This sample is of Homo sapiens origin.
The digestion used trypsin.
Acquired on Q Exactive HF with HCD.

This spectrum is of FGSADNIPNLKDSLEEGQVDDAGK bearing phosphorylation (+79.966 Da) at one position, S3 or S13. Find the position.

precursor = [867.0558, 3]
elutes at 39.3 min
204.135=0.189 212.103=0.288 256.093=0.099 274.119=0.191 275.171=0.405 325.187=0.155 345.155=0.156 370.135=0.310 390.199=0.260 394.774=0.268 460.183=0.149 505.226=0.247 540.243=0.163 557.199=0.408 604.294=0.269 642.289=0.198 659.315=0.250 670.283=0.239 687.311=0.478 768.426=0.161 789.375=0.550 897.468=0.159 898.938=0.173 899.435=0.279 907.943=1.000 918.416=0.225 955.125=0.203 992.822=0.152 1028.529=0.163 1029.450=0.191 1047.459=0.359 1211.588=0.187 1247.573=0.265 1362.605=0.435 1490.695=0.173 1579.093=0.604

The modified site is S3, giving FGS[Phospho]ADNIPNLKDSLEEGQVDDAGK. The assignment to S3 agrees with y17++ at 907.943, y12 at 1247.573 and y13 at 1362.605, while the assignment to S13 does not.

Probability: 0.99
Matched peaks: y17++ at 907.943; y8 at 789.375; b7-H3PO4 at 687.311; y13 at 1362.605; y3 at 275.171; y10 at 1047.459; PN internal at 212.103; y17-NH3++ at 899.435; y6 at 604.294; y12 at 1247.573; y4 at 390.199; y5 at 505.226; y9 at 918.416; y10-H2O at 1029.450; b3-H3PO4 at 274.119; y2 at 204.135; y17-H2O++ at 898.938; y14 at 1490.695; b4-H3PO4 at 345.155; NIP internal at 325.187; b5-H3PO4 at 460.183